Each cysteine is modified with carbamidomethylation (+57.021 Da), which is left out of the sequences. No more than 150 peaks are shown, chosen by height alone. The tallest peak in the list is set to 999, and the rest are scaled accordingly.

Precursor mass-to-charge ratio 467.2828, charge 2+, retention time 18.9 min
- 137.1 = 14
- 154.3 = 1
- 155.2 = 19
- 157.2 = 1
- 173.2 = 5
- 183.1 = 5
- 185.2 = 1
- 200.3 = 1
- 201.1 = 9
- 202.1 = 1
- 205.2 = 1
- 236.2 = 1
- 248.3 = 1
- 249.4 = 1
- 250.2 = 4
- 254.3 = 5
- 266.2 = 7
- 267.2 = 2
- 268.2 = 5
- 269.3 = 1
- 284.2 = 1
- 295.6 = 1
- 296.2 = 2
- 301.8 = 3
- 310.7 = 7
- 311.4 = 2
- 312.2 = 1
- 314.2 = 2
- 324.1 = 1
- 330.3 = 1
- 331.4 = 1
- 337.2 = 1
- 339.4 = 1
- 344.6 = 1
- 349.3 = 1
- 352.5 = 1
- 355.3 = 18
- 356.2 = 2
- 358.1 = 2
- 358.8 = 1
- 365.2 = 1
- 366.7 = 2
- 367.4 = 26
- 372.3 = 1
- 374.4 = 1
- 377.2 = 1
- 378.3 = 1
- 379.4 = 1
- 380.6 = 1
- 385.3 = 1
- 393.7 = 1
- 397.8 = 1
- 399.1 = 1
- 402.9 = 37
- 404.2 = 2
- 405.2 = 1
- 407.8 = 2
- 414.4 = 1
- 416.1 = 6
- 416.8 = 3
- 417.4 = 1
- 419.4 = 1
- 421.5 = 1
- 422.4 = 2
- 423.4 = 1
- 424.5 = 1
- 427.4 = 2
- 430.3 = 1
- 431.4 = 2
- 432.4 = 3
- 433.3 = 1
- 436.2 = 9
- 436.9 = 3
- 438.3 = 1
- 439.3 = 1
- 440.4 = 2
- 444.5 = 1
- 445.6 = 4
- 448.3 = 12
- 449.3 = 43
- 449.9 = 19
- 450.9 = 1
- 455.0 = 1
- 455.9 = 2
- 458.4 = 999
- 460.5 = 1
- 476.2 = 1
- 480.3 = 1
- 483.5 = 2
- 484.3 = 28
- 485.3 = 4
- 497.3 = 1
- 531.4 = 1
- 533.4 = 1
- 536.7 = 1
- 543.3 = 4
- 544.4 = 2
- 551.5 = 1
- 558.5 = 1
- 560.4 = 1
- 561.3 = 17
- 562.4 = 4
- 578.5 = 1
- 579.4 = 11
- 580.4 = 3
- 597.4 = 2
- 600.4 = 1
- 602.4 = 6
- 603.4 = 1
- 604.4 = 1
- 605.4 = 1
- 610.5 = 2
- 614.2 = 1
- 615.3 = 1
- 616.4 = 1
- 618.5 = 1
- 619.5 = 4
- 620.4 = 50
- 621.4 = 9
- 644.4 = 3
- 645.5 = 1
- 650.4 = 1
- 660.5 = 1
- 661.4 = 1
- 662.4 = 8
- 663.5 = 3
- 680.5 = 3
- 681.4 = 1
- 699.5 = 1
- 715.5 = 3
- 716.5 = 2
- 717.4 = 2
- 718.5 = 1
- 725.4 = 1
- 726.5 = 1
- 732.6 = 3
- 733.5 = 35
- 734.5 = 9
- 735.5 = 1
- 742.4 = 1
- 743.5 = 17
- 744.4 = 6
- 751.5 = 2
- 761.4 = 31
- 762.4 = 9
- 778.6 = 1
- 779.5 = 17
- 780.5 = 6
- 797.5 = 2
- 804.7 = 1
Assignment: EAIK[+8.0142]ETVK[+8.0142] [very strong]
Elemental formula: C28[13C]12H72N6[15N]4O14
Theoretical neutral mass: 932.5513 Da
Precursor mass error: -0.3 ppm
Intensity explained: 74%
Bonds covered: 4 of 7
Protein: Fructose-bisphosphate aldolase (fba, P67477)
Protein positions: 266-273
Observed mass: 932.551 Da
Order taken from the database: E5-K8
Fragment ions:
367.4  y6^2+
402.9  y7^2+
458.4  precursor-18^2+
484.3  y4
485.3  y4 iso1
620.4  y5
621.4  y5 iso1
733.5  y6
734.5  y6 iso1
761.4  b7-18
762.4  b7-18 iso1

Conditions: Sample organism: Staphylococcus aureus subsp. aureus str. Newman. Cleaved with trypsin. Spectra were acquired by CID fragmentation. The fragment scans are low resolution (about ±0.5 m/z).